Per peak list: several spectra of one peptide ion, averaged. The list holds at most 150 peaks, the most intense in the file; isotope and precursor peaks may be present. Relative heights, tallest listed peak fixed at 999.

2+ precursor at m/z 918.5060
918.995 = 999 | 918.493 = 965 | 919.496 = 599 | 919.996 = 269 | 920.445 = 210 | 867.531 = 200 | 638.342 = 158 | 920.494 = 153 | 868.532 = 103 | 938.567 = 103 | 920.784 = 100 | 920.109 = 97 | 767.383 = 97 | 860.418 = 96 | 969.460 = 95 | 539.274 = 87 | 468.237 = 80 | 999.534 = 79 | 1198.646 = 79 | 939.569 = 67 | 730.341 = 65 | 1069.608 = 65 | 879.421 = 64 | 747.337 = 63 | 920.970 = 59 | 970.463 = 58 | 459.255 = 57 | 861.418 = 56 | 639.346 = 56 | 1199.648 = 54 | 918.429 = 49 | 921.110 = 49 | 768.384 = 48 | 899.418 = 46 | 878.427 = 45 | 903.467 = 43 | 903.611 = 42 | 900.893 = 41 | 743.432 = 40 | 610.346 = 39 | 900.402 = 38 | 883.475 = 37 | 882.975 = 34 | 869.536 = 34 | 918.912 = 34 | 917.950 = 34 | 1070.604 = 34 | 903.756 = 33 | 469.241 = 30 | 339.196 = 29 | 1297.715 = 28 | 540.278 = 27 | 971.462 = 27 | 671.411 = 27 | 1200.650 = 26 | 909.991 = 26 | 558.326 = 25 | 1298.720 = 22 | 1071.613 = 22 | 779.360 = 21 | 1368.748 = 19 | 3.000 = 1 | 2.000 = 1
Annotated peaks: 459.26 (y5) | 558.33 (y6 +V) | 671.41 (y7 +L) | 867.53 (y9 +PV) | 938.57 (y10 +A) | 1069.61 (y11 +M) | 1198.65 (y12 +E) | 1297.72 (y13 +V) | 1368.75 (y14 +A) | 882.98 (y18++) | 339.20 (b4) | 468.24 (b5 +E) | 539.27 (b6 +A) | 638.34 (b7 +V) | 767.38 (b8 +E) | 969.46 (b10 +MA) | 610.35 (a7) | 909.99 (precursor-NH3++) | 918.49 (precursor++) | 469.24 (b5 isotope) | 540.28 (b6 isotope) | 639.35 (b7 isotope) | 768.38 (b8 isotope) | 868.53 (y9 isotope) | 869.54 (y9 2nd isotope) | 883.48 (y18++ isotope) | 919.00 (precursor++ isotope) | 919.50 (precursor++ 2nd isotope) | 920.00 (precursor++ 3rd isotope) | 939.57 (y10 isotope) | 970.46 (b10 isotope) | 971.46 (b10 2nd isotope) | 1070.60 (y11 isotope) | 1071.61 (y11 2nd isotope) | 1199.65 (y12 isotope) | 1200.65 (y12 2nd isotope) | 1298.72 (y13 isotope)
Rank 1: APGLEAVEMAPVLVVAGGR
Assignment confidence: near certain
Runners-up: none
Modified residues: none | Calculated monoisotopic mass: 1834.9975 Da | Stretches of unproven order: P2-L4, P11-V12, V15-R19

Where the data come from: Sample source (organism): Zea mays. For these spectra the fragmentation method was CID.